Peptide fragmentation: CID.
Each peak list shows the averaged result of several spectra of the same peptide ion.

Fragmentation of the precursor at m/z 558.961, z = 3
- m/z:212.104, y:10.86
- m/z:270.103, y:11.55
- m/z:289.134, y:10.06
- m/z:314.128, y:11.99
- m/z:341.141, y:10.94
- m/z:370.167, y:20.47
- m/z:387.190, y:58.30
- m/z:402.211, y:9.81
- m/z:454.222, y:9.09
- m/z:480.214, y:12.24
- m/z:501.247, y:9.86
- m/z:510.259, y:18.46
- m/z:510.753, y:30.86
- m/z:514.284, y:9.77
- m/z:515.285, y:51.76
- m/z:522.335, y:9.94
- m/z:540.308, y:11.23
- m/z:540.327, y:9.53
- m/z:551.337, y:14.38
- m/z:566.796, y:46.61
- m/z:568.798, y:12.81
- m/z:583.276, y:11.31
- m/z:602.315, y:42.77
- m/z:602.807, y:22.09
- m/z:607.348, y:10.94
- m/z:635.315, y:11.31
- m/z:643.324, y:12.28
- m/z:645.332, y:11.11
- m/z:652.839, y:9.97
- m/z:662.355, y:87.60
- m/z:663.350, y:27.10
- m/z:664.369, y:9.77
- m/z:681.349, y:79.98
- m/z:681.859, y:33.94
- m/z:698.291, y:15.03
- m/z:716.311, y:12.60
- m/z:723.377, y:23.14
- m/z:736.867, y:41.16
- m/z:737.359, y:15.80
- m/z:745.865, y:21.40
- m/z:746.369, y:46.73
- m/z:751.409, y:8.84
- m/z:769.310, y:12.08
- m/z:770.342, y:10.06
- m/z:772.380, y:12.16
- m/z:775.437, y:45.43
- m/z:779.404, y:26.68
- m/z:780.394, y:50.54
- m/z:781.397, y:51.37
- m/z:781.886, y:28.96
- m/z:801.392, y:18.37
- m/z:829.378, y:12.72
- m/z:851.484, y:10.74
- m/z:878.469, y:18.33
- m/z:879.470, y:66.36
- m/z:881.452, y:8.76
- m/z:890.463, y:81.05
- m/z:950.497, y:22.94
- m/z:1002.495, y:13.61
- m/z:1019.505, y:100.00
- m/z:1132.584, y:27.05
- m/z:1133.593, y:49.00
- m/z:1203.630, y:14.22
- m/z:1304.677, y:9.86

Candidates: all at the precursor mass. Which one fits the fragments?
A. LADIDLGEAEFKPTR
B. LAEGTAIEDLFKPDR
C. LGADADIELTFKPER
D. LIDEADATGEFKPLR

B, namely LAEGTAIEDLFKPDR. How many b and y ions match? 2 for A, 16 for B, 1 for C and 4 for D.

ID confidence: 0.99
Fragment annotation: y8 (1019.505); y5 (662.355); y7 (890.463); y12 2+ (681.349); y3 (387.190); y4 (515.285); y14 2+ (781.397); y9 2+ (566.796); y6 (775.437); y10 2+ (602.315); y13-H2O 2+ (736.867); y12 2+ isotope (681.859); y14 2+ isotope (781.886); y5 isotope (663.350); y9 (1132.584); y10 2+ isotope (602.807); y13 2+ (745.865); y3-NH3 (370.167); y8 2+ (510.259); y13-NH3 2+ (737.359); y10 (1203.630); y14-H2O 2+ (772.380); y5-NH3 (645.332); y11 2+ (652.839); y8-H2O 2+ (501.247); y11 (1304.677); b5-H2O (454.222)